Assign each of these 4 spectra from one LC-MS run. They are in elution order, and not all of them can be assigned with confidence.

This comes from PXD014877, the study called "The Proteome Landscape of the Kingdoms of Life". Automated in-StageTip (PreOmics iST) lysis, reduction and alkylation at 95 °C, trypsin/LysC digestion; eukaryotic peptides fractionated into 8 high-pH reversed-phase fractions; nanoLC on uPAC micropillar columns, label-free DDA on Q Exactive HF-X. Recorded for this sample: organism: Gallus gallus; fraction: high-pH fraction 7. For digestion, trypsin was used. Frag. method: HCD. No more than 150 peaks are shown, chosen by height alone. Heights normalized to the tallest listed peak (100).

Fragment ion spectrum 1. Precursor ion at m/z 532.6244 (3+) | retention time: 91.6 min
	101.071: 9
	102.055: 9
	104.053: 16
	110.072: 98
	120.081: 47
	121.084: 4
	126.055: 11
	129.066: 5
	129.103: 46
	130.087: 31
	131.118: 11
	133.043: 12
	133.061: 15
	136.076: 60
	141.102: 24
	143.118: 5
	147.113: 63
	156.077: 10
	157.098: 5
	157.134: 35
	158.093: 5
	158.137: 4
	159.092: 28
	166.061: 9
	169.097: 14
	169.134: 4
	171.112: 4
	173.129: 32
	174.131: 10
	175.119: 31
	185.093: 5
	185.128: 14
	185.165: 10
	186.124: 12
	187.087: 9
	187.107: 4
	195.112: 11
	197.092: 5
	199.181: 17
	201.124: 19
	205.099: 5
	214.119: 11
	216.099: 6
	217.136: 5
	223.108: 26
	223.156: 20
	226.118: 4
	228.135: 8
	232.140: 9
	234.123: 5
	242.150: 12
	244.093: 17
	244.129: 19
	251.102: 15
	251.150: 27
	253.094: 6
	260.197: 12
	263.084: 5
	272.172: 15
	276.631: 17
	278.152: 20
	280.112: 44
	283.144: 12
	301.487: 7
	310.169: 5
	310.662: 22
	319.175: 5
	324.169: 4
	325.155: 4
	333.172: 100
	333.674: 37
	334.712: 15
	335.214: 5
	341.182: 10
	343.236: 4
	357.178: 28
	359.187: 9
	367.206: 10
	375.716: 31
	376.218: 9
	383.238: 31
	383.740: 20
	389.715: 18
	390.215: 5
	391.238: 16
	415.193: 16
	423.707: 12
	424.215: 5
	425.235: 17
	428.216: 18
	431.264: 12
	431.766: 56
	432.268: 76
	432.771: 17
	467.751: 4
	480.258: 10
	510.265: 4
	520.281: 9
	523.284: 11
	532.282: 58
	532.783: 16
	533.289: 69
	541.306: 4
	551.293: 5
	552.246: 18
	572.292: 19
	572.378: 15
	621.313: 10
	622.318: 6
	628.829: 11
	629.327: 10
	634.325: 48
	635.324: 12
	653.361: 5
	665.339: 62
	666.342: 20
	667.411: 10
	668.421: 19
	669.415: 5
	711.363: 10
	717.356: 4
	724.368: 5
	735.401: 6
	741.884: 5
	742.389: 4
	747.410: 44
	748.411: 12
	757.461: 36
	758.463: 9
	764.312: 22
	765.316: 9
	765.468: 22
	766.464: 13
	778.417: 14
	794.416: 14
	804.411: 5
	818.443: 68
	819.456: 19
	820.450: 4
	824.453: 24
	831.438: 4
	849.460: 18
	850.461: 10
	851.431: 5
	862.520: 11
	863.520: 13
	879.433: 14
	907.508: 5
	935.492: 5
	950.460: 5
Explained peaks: y1 +K at 147.113 | y2 +M at 278.152 | y3 +L at 391.238 | y4 +E at 520.281 | y5 +N at 634.325 | y6 +I at 747.410 | y7 +A at 818.443 | y12²⁺ at 741.884 | b2 +LH at 251.150 | b5 +K(+57.02)ND at 665.339 | b5²⁺ at 333.172 | b6 +I at 778.417 | b6²⁺ at 389.715 | b7 +A at 849.460 | b7²⁺ at 425.235 | y1-H2O at 129.103 | y1-NH3 at 130.087 | y10-NH3²⁺ at 572.292 | b5-H2O²⁺ at 324.169 | a2 at 223.156 | internal INE at 357.178 | internal K(+57.02)ND at 415.193 | internal AINE at 428.216 | imm E at 102.055 | imm M at 104.053 | imm H at 110.072 | b5²⁺ M+1 at 333.674 | b6²⁺ M+1 at 390.215 | y5 M+1 at 635.324 | b5 M+1 at 666.342 | y12²⁺ M+1 at 742.389 | y6 M+1 at 748.411 | b7 M+1 at 850.461
What it could be:
  LHK(+57.02)NDIAINELMK [more likely than not]

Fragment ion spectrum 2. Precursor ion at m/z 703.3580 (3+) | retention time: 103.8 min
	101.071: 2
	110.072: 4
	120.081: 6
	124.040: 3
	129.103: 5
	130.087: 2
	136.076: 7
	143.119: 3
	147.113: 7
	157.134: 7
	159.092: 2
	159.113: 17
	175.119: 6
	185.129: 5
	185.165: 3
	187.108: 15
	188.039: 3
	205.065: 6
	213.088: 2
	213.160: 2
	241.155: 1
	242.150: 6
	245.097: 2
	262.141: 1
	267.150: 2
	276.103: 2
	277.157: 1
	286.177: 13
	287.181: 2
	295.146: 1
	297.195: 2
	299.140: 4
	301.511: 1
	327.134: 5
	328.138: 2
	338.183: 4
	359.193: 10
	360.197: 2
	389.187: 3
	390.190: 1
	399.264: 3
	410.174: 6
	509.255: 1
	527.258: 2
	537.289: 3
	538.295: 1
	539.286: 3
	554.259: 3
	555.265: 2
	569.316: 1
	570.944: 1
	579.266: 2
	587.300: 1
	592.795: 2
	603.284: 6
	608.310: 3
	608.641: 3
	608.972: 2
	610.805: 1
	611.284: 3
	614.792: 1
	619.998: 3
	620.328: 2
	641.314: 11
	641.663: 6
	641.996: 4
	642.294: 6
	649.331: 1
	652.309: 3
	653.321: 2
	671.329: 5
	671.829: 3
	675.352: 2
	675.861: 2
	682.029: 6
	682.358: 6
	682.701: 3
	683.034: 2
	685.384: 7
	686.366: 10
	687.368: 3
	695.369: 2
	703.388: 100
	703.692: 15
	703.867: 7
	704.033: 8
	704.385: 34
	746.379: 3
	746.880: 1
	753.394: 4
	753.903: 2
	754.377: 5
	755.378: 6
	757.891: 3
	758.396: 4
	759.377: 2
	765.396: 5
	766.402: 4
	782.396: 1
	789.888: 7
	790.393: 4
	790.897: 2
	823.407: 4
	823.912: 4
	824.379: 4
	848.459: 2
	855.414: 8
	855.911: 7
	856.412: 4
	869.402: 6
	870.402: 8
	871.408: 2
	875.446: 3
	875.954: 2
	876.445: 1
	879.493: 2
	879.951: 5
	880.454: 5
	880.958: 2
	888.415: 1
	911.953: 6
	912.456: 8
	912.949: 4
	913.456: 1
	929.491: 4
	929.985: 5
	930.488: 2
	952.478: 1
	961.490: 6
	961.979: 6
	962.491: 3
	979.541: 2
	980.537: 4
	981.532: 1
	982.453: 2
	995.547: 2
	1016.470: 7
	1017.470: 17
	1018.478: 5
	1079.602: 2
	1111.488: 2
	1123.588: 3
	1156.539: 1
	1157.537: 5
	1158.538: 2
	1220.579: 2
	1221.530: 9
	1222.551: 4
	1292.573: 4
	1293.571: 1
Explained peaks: y1 +K at 147.113 | y2 +D at 262.141 | y3 +P at 359.193 | y5 +PM(+15.99) at 603.284 | y7 +GV at 759.377 | y11²⁺ at 592.795 | y12²⁺ +L at 649.331 | y13²⁺ +H(+57.02) at 746.379 | y14²⁺ +S at 789.888 | y15²⁺ +M at 855.414 | y16²⁺ +L at 911.953 | y16³⁺ at 608.310 | y17²⁺ +V at 961.490 | b2 +SV at 187.108 | b3 +V at 286.177 | b4 +L at 399.264 | b10²⁺ at 569.316 | b12²⁺ +PD at 675.352 | b14²⁺ +GV at 753.394 | b16²⁺ +PM(+15.99) at 875.446 | y1-H2O at 129.103 | y1-NH3 at 130.087 | y5-CH4SO at 539.286 | y14-CH4SO²⁺ at 757.891 | y15-CH4SO²⁺ at 823.407 | y16-CH4SO²⁺ at 879.951 | y17-CH4SO²⁺ at 929.491 | y17-H2O²⁺ at 952.478 | a2 at 159.113 | p-CH4SO³⁺ at 682.029 | imm H at 110.072 | b3 M+1 at 287.181 | y3 M+1 at 360.197 | y16³⁺ M+1 at 608.641 | y16³⁺ M+2 at 608.972 | p-CH4SO³⁺ M+1 at 682.358 | y13²⁺ M+1 at 746.880 | y14-CH4SO²⁺ M+1 at 758.396 | y14²⁺ M+1 at 790.393 | y14²⁺ M+2 at 790.897 | y15-CH4SO²⁺ M+1 at 823.912 | y15²⁺ M+1 at 855.911 | y15²⁺ M+2 at 856.412 | b16²⁺ M+1 at 875.954 | y16-CH4SO²⁺ M+1 at 880.454 | y16-CH4SO²⁺ M+2 at 880.958 | y16²⁺ M+1 at 912.456 | y17-CH4SO²⁺ M+1 at 929.985 | y17-CH4SO²⁺ M+2 at 930.488
What it could be:
  SVVLMSH(+57.02)LGRPDGVPM(+15.99)PDK [more likely than not]

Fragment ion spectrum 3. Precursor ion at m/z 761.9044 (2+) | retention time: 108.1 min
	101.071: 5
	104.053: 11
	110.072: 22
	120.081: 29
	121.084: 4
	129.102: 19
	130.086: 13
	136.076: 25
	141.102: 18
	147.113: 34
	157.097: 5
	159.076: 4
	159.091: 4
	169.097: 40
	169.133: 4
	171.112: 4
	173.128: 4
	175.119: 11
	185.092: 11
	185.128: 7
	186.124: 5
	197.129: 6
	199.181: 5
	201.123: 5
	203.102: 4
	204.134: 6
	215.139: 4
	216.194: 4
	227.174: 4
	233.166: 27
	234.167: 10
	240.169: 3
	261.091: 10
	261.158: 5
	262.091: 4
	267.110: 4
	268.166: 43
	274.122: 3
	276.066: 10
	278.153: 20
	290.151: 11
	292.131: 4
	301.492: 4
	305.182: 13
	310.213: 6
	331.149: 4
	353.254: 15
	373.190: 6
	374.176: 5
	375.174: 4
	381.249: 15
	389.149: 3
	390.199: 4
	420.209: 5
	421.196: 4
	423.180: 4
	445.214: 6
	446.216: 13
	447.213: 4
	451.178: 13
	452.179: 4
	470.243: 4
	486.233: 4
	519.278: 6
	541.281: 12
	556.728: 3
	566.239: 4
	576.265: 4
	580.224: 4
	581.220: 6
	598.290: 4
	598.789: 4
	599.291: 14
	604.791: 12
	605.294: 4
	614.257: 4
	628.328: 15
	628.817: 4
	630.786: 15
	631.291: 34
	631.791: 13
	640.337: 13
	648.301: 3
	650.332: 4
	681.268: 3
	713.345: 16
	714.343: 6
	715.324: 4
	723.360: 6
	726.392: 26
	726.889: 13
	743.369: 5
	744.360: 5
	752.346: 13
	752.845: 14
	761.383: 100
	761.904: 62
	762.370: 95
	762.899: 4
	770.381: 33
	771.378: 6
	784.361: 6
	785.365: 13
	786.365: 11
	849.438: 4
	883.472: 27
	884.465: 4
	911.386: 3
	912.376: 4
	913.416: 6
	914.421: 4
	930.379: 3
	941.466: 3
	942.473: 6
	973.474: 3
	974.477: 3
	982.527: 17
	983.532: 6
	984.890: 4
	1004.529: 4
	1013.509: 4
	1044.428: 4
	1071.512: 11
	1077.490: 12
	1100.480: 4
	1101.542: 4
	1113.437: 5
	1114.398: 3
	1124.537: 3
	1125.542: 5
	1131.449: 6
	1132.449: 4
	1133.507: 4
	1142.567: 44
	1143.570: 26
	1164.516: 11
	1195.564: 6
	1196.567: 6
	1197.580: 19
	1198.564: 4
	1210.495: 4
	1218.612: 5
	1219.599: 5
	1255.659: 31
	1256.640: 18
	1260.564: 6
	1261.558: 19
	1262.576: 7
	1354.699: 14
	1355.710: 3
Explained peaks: y1 +K at 147.113 | y2 +G at 204.134 | y3 +T at 305.182 | y4 +D at 420.209 | y5 +V at 519.278 | y6 +H(+57.02) at 713.345 | y7 +G at 770.381 | y8 +L at 883.472 | y9 +V at 982.527 | y10 +C(+57.02) at 1142.567 | y11 +I at 1255.659 | y11²⁺ at 628.328 | y12 +V at 1354.699 | y13²⁺ +P at 726.392 | b2 +AP at 169.097 | b3 +V at 268.166 | b4 +I at 381.249 | b5 +C(+57.02) at 541.281 | b6 +V at 640.337 | b9 +LGH(+57.02) at 1004.529 | b11 +VD at 1218.612 | y1-H2O at 129.102 | y1-NH3 at 130.086 | y2-H2O at 186.124 | y10-H2O at 1124.537 | y10-NH3 at 1125.542 | a2 at 141.102 | a3 at 240.169 | a4 at 353.254 | p²⁺ at 761.904 | internal TG at 159.076 | internal PV-CO at 169.133 | internal LG at 171.112 | internal PV at 197.129 | internal IC(+57.02) at 274.122 | internal PVI at 310.213 | internal VIC(+57.02) at 373.190 | internal PVIC(+57.02) at 470.243 | imm H at 110.072 | y6 M+1 at 714.343 | y13²⁺ M+1 at 726.889 | y7 M+1 at 771.378 | y9 M+1 at 983.532 | y10 M+1 at 1143.570 | y12 M+1 at 1355.710
What it could be:
  APVIC(+57.02)VLGH(+57.02)VDTGK [highly likely]
Modified residues: carbamidomethylation on C5 and carbamidomethylation on H9
Order not fixed by the main ion series: none

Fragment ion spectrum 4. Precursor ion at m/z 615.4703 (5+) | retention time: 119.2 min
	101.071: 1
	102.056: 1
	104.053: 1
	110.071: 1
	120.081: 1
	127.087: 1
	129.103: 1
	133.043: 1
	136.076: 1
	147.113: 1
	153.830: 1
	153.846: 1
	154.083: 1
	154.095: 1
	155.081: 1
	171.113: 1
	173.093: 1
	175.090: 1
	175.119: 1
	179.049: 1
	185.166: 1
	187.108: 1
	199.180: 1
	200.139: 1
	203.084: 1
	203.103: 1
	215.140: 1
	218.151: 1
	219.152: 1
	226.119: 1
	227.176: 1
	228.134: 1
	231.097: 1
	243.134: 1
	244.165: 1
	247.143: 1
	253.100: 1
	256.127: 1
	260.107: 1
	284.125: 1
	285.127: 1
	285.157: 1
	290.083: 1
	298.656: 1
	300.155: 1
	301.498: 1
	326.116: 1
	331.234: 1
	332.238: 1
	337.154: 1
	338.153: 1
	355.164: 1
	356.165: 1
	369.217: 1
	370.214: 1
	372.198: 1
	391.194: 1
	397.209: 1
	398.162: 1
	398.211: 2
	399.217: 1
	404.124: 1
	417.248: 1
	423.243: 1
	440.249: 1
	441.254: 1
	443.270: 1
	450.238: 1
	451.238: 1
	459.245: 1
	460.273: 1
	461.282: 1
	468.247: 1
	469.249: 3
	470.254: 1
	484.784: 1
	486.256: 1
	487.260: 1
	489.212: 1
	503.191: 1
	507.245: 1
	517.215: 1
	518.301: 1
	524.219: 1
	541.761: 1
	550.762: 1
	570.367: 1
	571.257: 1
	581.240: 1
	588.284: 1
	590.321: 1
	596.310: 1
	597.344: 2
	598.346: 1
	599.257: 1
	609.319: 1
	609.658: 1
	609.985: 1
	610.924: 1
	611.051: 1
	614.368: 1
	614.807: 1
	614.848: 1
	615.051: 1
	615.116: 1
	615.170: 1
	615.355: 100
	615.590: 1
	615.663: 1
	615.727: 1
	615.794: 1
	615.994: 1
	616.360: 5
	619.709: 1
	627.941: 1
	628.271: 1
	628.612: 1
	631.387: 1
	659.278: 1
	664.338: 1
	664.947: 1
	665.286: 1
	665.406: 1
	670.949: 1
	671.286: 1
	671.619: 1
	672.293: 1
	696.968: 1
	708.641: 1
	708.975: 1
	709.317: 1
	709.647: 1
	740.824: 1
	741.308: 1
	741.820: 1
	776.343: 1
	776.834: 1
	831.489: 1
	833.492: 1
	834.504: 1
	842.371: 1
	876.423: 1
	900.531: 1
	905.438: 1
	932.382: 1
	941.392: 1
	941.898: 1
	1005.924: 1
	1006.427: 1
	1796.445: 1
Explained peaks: y1 +R at 175.119 | y3 +HF at 459.245 | y4 +H at 596.310 | y4²⁺ at 298.656 | y5²⁺ +D at 356.165 | y6 +M at 842.371 | y12²⁺ at 740.824 | y13²⁺ +A at 776.343 | y16²⁺ +SNE at 941.392 | y16³⁺ at 627.941 | y17²⁺ +E at 1005.924 | y17³⁺ at 670.949 | y18³⁺ +L at 708.641 | b2 +AM at 203.084 | b9-NH3 at 932.382 | a2 at 175.090 | imm Q at 101.071 | imm E at 102.056 | imm M at 104.053 | imm H at 110.071 | imm F at 120.081 | y16³⁺ M+1 at 628.271 | y17³⁺ M+1 at 671.286 | y17³⁺ M+2 at 671.619 | y18³⁺ M+1 at 708.975 | y16²⁺ M+1 at 941.898 | y17²⁺ M+1 at 1006.427
What it could be:
  AMTEMQGSLLESNEAHAEDSVMDHHFR at M+1 [more likely than not]